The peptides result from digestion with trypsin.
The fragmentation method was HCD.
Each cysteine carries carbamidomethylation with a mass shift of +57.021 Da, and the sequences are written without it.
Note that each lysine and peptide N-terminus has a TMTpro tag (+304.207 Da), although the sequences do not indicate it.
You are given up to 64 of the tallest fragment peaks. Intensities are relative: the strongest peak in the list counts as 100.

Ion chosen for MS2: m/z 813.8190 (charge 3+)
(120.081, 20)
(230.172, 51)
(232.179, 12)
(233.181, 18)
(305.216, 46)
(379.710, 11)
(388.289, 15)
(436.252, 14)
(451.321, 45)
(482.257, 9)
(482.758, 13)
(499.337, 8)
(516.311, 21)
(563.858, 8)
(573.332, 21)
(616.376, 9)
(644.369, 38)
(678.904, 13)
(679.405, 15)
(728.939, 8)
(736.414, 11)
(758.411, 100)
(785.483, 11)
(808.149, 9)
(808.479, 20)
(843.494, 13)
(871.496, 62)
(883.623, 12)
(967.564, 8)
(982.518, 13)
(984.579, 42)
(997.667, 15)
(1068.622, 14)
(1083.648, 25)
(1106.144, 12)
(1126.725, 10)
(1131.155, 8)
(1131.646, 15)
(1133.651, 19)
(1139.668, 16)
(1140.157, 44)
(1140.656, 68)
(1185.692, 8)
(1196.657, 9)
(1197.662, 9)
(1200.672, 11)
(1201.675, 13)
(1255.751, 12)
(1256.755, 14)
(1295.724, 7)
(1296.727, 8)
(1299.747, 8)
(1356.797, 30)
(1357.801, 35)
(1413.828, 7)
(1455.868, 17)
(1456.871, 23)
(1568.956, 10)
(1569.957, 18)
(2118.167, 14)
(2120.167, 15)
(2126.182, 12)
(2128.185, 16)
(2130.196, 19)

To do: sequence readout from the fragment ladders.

Converting the precursor at m/z 813.8190 (3+) to neutral mass gives 2438.435 Da.

y-ion ladder, read starting at the C-terminus, from H2O plus a proton (19.018):
y1 451.321: +432.303 = K(+304.21)
y2 883.623: +432.302 = K(+304.21)
y3 997.667: +114.044 = N
y5 1255.751: +258.084 = maybe E + E
y6 1356.797: +101.046 = T
y7 1455.868: +99.071 = V
y8 1568.956: +113.088 = L/I
What is left from the last y ion to MH+: 870.49 = an unread stretch

b series (read from the N-terminus; start 1.007, a proton):
b2 516.311: +515.304 = a gap consistent with N + P, after taking off the terminal +304.21
b3 573.332: +57.021 = G
b4 644.369: +71.037 = A
b5 758.411: +114.042 = N
b6 871.496: +113.085 = L/I
b7 984.579: +113.083 = L/I
b8 1083.648: +99.069 = V

The steps fix [515.304]GANLLVT[258.084]NKK, where a mass stands for residues that they leave open. I and L are not distinguished.

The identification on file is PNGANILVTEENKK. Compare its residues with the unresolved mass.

(+304.21)-PN weighs 515.303, for the gap of 515.304.
EE weighs 258.085, for the gap of 258.084.
Peptide mass: 2438.431 Da (calculated).

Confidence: secure
Annotated peaks: 451.321 is y(1); 883.623 is y(2); 997.667 is y(3); 499.337 is y(3)++; 563.858 is y(4)++; 1255.751 is y(5); 1356.797 is y(6); 678.904 is y(6)++; 1455.868 is y(7); 1568.956 is y(8); 516.311 is b(2); 573.332 is b(3); 644.369 is b(4); 758.411 is b(5); 871.496 is b(6); 984.579 is b(7); 1083.648 is b(8); 1295.724 is b(10)-H2O; 616.376 is a(4); 808.149 is precursor-NH3+++; 305.216 is intact tag; 679.405 is y(6)++ 13C; 808.479 is precursor-NH3+++ 13C; 1256.755 is y(5) 13C; 1296.727 is b(10)-H2O 13C; 1357.801 is y(6) 13C; 1456.871 is y(7) 13C; 1569.957 is y(8) 13C